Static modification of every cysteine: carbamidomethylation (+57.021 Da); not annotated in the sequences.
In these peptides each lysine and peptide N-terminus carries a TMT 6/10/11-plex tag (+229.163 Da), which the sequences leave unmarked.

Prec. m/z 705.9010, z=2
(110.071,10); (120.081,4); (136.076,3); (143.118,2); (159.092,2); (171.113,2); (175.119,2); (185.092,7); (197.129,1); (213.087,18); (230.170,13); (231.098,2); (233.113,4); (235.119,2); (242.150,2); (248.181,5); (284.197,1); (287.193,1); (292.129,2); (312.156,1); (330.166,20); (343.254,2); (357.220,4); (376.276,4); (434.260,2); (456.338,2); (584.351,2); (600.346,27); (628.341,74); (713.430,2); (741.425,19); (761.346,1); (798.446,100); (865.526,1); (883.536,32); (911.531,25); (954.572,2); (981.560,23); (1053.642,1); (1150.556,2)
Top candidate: GFGHIGIAVPDV (0.99)
Elemental formula: C63[13C]4H104N15[15N]O17
Calculated mass: 1409.7870 Da
Precursor mass error: +0.3 ppm
Share of listed intensity explained: 86%
Bonds covered: 8 of 11
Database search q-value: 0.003
Organism: Homo sapiens
Precursor neutral mass: 1409.787 Da
Termini: one end was not made by the enzyme
Order not fixed by the main ion series: G3-H4, A8-V9, D11-V12
Fragment annotation:
110.071 immonium H
120.081 immonium F
143.118 internal-IG-CO
171.113 internal-IG
185.092 internal-PD-CO
197.129 internal-VP
213.087 internal-PD
230.170 whole tag
233.113 y2
242.150 internal-GIA
284.197 internal-IGI
287.193 b1
312.156 y3-H2O
330.166 y3
434.260 b2
600.346 a4
628.341 b4
713.430 a5
741.425 b5
798.446 b6
883.536 a7
911.531 b7

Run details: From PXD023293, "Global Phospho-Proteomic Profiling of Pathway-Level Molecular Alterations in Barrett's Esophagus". Sampled organism(s): Homo sapiens. Recorded for this sample: material: esophageal biopsy; multiplexed: Barrett's esophagus, paired adjacent normal and non-Barrett's control biopsies. The digesting enzyme was trypsin. What were the spectra measured on? Q Exactive HF-X. Where isotope peaks gave a fragment's charge, it was converted to its singly charged m/z.